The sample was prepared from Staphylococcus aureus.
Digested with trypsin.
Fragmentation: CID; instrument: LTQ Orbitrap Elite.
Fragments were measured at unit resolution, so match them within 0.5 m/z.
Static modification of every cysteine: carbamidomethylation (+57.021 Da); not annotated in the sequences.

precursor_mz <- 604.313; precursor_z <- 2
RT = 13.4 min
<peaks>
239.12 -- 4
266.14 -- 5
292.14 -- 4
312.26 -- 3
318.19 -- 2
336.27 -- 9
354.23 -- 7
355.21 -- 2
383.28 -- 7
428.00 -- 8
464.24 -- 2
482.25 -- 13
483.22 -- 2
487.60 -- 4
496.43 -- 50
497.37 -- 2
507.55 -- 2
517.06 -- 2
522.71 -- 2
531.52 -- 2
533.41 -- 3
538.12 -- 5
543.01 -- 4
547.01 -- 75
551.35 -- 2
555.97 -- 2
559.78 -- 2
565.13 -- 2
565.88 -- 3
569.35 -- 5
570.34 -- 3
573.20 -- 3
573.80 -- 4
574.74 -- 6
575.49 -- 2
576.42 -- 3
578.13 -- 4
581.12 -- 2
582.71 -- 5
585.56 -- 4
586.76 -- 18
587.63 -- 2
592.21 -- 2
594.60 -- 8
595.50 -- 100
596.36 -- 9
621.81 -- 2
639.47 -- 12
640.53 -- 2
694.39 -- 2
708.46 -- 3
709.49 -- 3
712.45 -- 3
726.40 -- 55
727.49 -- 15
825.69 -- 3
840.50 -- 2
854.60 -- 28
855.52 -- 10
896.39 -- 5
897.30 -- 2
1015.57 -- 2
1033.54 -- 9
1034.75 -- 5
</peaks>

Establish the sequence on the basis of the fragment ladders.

Precursor m/z 604.313 at 2+ works out to 1206.611 Da neutral mass.

In the y series, reading runs from the C-terminus and begins at water plus a proton (19.018):
y2 312.26: +293.24 = a gap, perhaps H + R
y3 383.28: +71.02 = A
y4 496.43: +113.15 = L/I
y ion 639.47: +143.04 = a stretch that the mass alone does not identify
y ion 726.40: +86.93 = S
y ion 854.60: +128.20 = K/Q
Subtract the last y ion from the whole peptide (MH+): 353.02 = a stretch that the mass alone does not identify

We read the b series from the N-terminus, starting from a proton (1.007):
b ion 354.23: +353.22 = a stretch that the mass alone does not identify
b ion 482.25: +128.02 = K/Q
b ion 569.35: +87.10 = S
b ion 712.45: +143.10 = a stretch that the mass alone does not identify
b ion 896.39: +183.94 = a gap, perhaps A + L/I, or P + S
b ion 1033.54: +137.15 = H
Taking water and the last b ion from MH+ leaves 156.07 = R

That gives (353.22 Da)(K/Q)S(143.10 Da)LAHR; these steps do not settle the rest. Leu and Ile weigh the same, so both are written L.

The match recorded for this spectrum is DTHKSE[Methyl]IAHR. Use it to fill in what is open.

353.22 Da is DTH, whose residues add up to 353.134.
143.10 Da is E[Methyl], whose residues add up to 143.058.
Calculated mass 1206.611 Da; observed 1206.611 Da.

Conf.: 90%
Annotation:
- 312.26: y2
- 336.27: b3-18
- 354.23: b3
- 355.21: b3 isotope
- 383.28: y3
- 428.00: y7^2+
- 464.24: b4-18
- 482.25: b4
- 483.22: b4 isotope
- 496.43: y4
- 497.37: y4 isotope
- 547.01: y9^2+
- 551.35: b5-18
- 569.35: b5
- 595.50: parent-18^2+
- 639.47: y5
- 640.53: y5 isotope
- 694.39: b6-18
- 708.46: y6-18
- 709.49: y6-17
- 712.45: b6
- 726.40: y6
- 727.49: y6 isotope
- 854.60: y7
- 855.52: y7 isotope
- 896.39: b8
- 897.30: b8 isotope
- 1015.57: b9-18
- 1033.54: b9